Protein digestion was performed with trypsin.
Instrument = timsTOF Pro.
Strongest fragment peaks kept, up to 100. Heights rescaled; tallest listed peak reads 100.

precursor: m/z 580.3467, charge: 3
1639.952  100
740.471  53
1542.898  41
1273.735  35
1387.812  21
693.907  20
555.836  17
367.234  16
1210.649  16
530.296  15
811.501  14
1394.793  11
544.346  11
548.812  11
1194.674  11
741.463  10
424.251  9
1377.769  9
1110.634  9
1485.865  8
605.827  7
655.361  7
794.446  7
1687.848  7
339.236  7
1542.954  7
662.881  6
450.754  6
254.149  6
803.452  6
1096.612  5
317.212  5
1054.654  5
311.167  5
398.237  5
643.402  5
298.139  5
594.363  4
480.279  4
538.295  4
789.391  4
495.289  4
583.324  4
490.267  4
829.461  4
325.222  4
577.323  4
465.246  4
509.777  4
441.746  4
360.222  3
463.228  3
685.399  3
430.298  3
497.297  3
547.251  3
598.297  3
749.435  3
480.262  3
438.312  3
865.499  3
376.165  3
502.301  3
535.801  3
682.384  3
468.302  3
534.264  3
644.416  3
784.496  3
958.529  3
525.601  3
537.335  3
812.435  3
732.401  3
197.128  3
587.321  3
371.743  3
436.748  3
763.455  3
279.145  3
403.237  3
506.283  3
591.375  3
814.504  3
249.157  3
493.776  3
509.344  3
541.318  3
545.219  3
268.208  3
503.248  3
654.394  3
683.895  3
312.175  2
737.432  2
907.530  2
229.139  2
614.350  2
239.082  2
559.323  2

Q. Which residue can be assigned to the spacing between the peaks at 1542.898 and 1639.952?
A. Gap: 97.054 | Match: proline (P) | Residue mass: 97.053

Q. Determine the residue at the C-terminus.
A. It is lysine (K).

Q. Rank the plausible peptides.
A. VPGVLYGGGKAPVNIAVK (firm, 99%)

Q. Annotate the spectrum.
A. y4 = 430.298, y5 = 544.346, y6 = 643.402, y7 = 740.471, y8 = 811.501, y12 2+ = 555.836, y13 = 1273.735, y14 2+ = 693.907, y15 = 1485.865, y16 = 1542.898, y17 = 1639.952, b2 = 197.128, b3 = 254.149, b12 = 1096.612, b12 2+ = 548.812, b14 2+ = 655.361, y14-NH3 2+ = 685.399, y16-NH3 2+ = 763.455, internal PGVL = 367.234, internal VNIA = 398.237, internal PVNI = 424.251, internal PVNIA = 495.289, internal PGVLY = 530.296, internal PGVLYG = 587.321, internal PVNIAV = 594.363